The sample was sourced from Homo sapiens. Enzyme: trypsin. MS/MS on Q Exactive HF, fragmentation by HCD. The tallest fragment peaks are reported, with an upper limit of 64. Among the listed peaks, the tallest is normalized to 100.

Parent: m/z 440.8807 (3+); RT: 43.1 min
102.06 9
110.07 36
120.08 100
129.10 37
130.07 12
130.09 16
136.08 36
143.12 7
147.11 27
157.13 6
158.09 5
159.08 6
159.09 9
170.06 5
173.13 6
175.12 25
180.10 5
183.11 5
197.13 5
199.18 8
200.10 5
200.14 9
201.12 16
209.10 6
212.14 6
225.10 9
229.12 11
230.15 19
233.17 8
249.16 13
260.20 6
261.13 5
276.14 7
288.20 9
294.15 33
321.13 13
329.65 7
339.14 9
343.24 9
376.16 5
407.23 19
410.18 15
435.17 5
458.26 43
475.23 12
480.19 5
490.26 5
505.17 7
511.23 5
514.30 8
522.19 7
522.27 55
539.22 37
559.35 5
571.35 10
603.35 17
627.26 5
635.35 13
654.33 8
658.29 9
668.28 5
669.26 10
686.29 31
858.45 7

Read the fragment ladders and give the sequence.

From precursor m/z 440.8807 and charge 3+, the neutral mass comes to 1319.620 Da.

y ions in order from the C-terminus, measured from water plus a proton (19.018):
y1 147.11: +128.09 = K
y2 294.15: +147.04 = M(+15.99)
y3 407.23: +113.08 = L/I
y4 522.27: +115.04 = D
y5 635.35: +113.08 = L/I
How far from the last y ion to MH+? 685.28 = an unassigned stretch

b-ion ladder, read starting at the N-terminus, from a single proton (1.007):
b 339.14: +338.13 = an unassigned stretch
b 410.18: +71.04 = A
b 539.22: +129.04 = E
b 686.29: +147.07 = F

Result: <gap 338.13>AEFLDLM[Oxidation]K, incomplete where a mass is shown. L = Leu or Ile.

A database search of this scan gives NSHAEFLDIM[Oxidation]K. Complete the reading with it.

NSH accounts for the 338.13 gap (calc. 338.134).
Whole peptide: calculated 1319.618 Da, measured 1319.620.

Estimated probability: 99%
Peak labels:
ion	m/z
E immonium	102.06
H immonium	110.07
F immonium	120.08
y1-H2O	129.10
y1-NH3	130.09
y1	147.11
int LD-CO	201.12
int HA	209.10
int SH	225.10
int LD	229.12
y2-CH4SO	230.15
int IM[Oxidation]	261.13
y2-H2O	276.14
y2	294.15
b3-H2O	321.13
b3	339.14
y3-CH4SO	343.24
int DIM[Oxidation]	376.16
y3	407.23
b4	410.18
y4-CH4SO	458.26
a5	511.23
b5-NH3	522.19
y4	522.27
b5	539.22
y5-CH4SO	571.35
y5	635.35
a6	658.29
b6-H2O	668.28
b6-NH3	669.26
b6	686.29